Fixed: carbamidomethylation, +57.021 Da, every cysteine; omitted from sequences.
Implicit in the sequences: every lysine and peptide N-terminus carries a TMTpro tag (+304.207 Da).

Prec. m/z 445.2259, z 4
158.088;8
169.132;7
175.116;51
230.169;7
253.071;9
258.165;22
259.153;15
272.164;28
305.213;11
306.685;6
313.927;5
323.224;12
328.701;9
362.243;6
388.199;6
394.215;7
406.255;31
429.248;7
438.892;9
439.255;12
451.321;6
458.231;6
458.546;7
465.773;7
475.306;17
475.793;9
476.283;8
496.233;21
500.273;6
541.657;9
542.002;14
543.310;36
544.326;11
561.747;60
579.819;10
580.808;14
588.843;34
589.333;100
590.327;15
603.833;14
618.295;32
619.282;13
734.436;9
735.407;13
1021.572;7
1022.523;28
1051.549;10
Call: THLMSEEEWRR
Match confidence: high
Mods: only the fixed ones; Chemical formula: C70[13C]7H121N21[15N]2O23S; Calculated mass: 1776.8902 Da; Mass error: -8.8 ppm; Intensity explained: 35%; Cleavages seen: 7 of 10; Taxon: Homo sapiens; Measured neutral mass: 1776.874 Da
Peak assignments: y(8)^2+ (561.747), y(1) (175.116), y(9)^2+ (618.295), b(1) (406.255), b(2)^2+ (272.164), y(7)^2+ (496.233), y(3)^2+ (259.153), tag ion (305.213), b(3)^2+ (328.701), y(3)-NH3 (500.273), y(5)^2+ (388.199)

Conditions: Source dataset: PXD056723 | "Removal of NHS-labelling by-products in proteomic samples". The study's record names Homo sapiens and Bos taurus. Sample conditions: strain: Expi293; material: cell line tryptic peptides; treatment: Tris quench. Proteolytic enzyme: trypsin. Acquisition: HCD on Orbitrap Ascend.